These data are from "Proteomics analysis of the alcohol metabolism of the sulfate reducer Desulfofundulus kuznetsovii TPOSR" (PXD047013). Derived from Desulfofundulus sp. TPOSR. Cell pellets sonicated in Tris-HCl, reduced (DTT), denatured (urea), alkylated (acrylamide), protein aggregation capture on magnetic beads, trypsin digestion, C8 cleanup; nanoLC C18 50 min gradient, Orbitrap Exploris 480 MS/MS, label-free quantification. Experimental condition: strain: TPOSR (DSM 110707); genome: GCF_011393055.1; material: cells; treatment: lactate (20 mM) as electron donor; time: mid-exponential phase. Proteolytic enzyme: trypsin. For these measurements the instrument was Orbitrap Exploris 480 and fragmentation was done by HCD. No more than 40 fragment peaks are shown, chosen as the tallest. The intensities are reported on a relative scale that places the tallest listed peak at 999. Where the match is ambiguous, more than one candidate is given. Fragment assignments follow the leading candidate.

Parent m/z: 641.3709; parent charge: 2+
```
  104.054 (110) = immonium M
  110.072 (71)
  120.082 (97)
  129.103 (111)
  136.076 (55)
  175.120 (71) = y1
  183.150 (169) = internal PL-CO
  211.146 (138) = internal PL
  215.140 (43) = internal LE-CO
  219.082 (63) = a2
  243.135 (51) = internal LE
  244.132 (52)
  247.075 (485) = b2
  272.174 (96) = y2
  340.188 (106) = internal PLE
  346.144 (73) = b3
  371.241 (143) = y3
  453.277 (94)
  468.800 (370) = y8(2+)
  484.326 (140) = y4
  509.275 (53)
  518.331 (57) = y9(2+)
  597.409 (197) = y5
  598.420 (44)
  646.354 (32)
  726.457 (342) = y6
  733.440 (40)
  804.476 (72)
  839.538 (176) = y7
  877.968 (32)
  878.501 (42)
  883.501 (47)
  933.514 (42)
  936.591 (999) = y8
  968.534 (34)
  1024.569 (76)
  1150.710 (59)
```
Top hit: MDVPLELIVPR (confidence 99%)
PTMs: none | Formula: C58H100N14O16S | Bond coverage: 9 of 10 | Specificity: one end was not made by the enzyme | Residues whose order the peaks leave open: M1-D2